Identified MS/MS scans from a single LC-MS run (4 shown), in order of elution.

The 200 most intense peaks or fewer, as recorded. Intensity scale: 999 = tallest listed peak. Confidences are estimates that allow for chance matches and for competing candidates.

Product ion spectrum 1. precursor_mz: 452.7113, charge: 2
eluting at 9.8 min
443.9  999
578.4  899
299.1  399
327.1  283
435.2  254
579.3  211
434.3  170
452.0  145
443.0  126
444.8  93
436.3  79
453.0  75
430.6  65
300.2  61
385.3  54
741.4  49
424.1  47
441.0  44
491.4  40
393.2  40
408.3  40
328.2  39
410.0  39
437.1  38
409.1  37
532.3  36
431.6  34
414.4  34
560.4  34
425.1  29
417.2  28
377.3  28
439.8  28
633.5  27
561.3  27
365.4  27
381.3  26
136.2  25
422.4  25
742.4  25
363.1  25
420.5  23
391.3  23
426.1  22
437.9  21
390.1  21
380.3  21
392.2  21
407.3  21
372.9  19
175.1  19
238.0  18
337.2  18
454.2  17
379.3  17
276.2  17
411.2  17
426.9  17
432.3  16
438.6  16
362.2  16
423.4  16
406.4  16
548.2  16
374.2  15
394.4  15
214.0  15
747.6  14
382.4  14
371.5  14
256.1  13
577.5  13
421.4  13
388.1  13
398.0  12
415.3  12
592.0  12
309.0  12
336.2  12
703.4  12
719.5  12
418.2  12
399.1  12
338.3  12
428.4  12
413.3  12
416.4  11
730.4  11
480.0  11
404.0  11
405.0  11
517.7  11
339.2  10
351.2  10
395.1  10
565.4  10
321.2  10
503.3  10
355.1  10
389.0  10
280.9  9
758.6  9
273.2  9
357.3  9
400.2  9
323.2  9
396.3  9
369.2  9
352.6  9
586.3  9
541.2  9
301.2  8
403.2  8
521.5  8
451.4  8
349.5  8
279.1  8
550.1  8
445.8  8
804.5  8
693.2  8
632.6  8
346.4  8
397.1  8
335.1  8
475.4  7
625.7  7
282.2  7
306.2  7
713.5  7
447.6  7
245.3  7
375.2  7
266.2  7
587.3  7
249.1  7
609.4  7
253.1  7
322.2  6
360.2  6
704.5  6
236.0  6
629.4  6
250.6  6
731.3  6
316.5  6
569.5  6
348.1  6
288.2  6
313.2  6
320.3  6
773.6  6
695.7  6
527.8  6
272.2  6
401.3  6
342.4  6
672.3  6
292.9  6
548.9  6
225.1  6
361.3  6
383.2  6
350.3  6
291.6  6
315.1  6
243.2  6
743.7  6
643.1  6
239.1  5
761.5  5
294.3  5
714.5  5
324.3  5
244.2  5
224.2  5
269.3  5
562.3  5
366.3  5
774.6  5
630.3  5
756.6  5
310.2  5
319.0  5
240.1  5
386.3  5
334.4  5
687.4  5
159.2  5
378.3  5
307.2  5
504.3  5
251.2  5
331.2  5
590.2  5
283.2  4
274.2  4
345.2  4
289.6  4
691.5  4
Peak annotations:
377.3 y3
491.4 y4
578.4 y5
741.4 y6
327.1 b2
414.4 b3
299.1 a2
443.9 prec-H2O²⁺
378.3 y3+i
415.3 b3+i
579.3 y5+i
742.4 y6+i
Putative peptide: YYSNTTR
Probability correct: 0.99
Runners-up: none close
Molecular formula: C39H57N11O14
Share of listed intensity explained: 47%

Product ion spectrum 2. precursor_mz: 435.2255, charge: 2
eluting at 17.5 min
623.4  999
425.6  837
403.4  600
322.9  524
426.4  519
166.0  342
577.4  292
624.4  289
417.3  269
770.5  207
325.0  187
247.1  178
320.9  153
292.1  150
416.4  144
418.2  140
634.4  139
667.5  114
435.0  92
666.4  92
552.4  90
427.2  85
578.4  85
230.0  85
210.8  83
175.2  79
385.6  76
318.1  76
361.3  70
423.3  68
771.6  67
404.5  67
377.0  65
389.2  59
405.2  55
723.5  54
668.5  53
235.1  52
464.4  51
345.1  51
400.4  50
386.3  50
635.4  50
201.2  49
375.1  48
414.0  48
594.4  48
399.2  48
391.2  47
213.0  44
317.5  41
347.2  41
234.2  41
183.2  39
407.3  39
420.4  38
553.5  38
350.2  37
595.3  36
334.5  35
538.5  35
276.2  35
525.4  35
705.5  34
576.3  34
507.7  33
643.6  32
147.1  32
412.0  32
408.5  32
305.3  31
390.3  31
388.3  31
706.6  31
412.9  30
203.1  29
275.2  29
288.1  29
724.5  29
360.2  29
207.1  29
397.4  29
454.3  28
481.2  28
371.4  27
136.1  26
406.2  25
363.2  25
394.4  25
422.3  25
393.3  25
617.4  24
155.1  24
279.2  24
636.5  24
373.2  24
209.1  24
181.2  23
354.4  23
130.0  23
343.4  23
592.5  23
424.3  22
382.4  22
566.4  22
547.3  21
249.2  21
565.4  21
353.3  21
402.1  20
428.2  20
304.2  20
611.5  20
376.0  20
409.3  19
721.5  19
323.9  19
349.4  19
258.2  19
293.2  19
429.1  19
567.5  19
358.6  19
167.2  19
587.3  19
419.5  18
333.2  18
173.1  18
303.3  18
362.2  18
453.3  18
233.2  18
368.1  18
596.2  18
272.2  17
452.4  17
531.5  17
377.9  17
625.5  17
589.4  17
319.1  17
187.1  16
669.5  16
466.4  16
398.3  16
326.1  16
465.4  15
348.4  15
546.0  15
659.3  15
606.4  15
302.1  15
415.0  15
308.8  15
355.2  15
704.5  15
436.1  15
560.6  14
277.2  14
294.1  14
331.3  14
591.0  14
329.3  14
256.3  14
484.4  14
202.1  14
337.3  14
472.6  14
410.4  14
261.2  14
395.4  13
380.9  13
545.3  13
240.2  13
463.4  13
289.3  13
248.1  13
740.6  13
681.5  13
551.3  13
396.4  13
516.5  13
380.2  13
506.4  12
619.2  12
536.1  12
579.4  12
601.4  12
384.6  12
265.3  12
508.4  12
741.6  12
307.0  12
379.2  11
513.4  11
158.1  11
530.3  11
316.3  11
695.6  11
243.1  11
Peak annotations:
276.2 y2
389.2 y3
552.4 y4
623.4 y5
770.5 y6
247.1 b2
318.1 b3
481.2 b4
594.4 b5
723.5 b6
136.1 immonium Y
553.5 y4+i
624.4 y5+i
724.5 b6+i
771.6 y6+i
Putative peptide: VM[Oxidation]AYIEK
Probability correct: 0.99
Runners-up: none close
Molecular formula: C39H64N8O12S
Share of listed intensity explained: 20%

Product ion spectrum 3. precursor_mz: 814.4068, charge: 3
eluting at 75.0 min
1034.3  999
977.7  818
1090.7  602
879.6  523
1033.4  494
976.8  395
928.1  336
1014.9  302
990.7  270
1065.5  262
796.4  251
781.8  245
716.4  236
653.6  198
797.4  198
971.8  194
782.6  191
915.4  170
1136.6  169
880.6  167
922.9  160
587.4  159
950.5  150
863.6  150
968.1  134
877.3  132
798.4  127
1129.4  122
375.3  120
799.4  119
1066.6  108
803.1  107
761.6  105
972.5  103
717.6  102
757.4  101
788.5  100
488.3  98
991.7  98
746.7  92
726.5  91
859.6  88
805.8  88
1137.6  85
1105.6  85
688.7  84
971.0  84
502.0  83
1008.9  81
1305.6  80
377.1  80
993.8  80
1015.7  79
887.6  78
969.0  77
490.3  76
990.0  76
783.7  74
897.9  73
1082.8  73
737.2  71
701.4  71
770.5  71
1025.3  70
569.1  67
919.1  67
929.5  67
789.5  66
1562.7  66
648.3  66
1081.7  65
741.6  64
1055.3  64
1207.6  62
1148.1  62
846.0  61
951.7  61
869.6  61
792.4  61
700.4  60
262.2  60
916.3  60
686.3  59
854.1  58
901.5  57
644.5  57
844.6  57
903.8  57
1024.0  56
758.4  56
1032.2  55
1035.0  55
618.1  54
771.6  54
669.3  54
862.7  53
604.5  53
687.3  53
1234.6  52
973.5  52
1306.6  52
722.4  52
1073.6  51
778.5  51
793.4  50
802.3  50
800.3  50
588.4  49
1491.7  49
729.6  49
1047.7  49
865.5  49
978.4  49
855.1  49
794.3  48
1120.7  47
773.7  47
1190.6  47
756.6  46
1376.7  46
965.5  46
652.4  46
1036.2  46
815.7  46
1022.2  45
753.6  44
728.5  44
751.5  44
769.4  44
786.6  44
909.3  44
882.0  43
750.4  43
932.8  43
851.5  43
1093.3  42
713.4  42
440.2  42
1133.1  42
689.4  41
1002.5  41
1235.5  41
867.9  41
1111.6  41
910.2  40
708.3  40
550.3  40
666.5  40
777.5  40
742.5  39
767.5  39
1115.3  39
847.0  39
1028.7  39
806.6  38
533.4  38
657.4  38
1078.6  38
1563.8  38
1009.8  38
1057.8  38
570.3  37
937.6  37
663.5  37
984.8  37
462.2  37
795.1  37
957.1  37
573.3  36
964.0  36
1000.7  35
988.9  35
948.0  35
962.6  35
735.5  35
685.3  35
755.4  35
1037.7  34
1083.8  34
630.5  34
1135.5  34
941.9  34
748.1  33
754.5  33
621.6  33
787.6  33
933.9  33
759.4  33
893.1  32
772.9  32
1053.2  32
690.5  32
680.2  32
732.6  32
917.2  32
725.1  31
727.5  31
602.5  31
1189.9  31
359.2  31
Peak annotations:
262.2 y2
375.3 y3
488.3 y4
587.4 y5
716.4 y6
879.6 y7
950.5 y8
1065.5 y9
1136.6 y10
1207.6 y11
726.5 y13²⁺
976.8 y19²⁺
1033.4 y20²⁺
377.1 b4
490.3 b5
648.3 b7
990.7 b11
1105.6 b12
1234.6 b13
1305.6 b14
653.6 b14²⁺
1376.7 b15
688.7 b15²⁺
1491.7 b16
746.7 b16²⁺
1562.7 b17
781.8 b17²⁺
863.6 b18²⁺
928.1 b19²⁺
977.7 b20²⁺
1034.3 b21²⁺
1090.7 b22²⁺
788.5 b9-H2O
972.5 b11-H2O
588.4 y5+i
789.5 b9-H2O+i
880.6 y7+i
951.7 y8+i
973.5 b11-H2O+i
991.7 b11+i
1066.6 y9+i
1137.6 y10+i
1235.5 b13+i
1306.6 b14+i
1563.8 b17+i
Putative peptide: GYGVIGTSAAIDEAADAYEVLLDK
Probability correct: 0.99
Runners-up: none close
Molecular formula: C108H169N25O39
Share of listed intensity explained: 47%

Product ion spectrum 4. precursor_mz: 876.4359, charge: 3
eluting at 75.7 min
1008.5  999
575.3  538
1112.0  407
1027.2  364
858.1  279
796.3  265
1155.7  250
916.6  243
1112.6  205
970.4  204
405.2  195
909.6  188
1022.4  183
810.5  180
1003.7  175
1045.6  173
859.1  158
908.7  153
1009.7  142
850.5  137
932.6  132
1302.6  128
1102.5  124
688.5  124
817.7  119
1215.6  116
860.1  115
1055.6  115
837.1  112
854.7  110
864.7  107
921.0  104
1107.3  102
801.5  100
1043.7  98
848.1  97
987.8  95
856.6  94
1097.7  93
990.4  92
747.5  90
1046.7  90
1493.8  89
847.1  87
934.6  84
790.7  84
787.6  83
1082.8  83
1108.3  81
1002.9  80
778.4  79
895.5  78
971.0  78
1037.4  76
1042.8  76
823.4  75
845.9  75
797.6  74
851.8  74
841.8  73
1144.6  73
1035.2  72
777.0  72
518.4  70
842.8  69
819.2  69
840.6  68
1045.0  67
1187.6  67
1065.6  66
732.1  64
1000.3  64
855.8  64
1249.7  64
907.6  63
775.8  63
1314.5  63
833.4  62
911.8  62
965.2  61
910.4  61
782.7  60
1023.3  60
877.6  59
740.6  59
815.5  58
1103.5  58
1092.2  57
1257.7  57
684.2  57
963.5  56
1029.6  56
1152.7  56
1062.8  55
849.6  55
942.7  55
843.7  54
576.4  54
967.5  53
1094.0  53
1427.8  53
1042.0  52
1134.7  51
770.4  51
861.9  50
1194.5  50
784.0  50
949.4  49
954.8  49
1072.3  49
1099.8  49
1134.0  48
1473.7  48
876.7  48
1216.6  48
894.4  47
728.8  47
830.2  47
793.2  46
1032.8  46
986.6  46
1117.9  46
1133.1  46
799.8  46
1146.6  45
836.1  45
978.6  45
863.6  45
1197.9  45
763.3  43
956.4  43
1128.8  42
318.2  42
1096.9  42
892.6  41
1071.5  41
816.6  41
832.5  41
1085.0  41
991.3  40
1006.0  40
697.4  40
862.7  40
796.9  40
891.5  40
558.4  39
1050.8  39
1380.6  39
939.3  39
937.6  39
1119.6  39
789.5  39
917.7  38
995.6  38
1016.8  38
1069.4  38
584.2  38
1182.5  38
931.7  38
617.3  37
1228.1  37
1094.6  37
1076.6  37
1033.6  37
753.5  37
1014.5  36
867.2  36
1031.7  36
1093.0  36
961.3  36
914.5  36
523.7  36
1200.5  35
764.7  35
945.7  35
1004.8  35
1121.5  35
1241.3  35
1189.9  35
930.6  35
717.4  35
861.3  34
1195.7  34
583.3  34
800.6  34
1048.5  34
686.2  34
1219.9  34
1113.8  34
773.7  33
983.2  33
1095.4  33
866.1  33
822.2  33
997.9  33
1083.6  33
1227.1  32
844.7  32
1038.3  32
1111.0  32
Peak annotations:
318.2 y3
405.2 y4
518.4 y5
575.3 y6
688.5 y7
787.6 y8
1003.7 y10
1134.7 y11
810.5 y16²⁺
1022.4 y20²⁺
584.2 b5
697.4 b6
796.3 b7
909.6 b8
1008.5 b9
1065.6 b10
1194.5 b11
1380.6 b13
1493.8 b14
747.5 b14²⁺
856.6 b16²⁺
921.0 b17²⁺
970.4 b18²⁺
1027.2 b19²⁺
1055.6 b20²⁺
1112.0 b21²⁺
1155.7 b22²⁺
801.5 y16-H2O²⁺
916.6 y9 or y18²⁺
576.4 y6+i
910.4 b8+i
1004.8 y10+i
1009.7 b9+i
1195.7 b11+i
Putative peptide: ASM[Oxidation]YDLVLVGEEGLMSEVIGISGNK
Probability correct: 0.99
Runners-up: none close
Molecular formula: C113H187N27O40S2
Share of listed intensity explained: 36%

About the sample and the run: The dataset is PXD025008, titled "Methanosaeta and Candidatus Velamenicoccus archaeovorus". Metaproteomics of a methanogenic limonene-degrading enrichment culture containing Methanosaeta and the Omnitrophica (OP3) epibiont Candidatus Velamenicoccus archaeovorus, to study its predatory metabolism. Two replicate cultures were split by differential centrifugation into three cell fractions (10kS cells, 100S aggregates, 100S cells), each separated by SDS-PAGE into 10 gel slices. Recorded for this sample: run type: fraction series; organism: Methanosaeta and Candidatus Velamenicoccus archaeovorus (enrichment culture); material: cells; medium: methanogenic medium with limonene as carbon source; fraction: gel slice 01. Protein digestion was performed with trypsin. MS2 spectra: CID, acquired on LTQ Orbitrap Velos. Expect fragment mass errors of up to 0.5 m/z.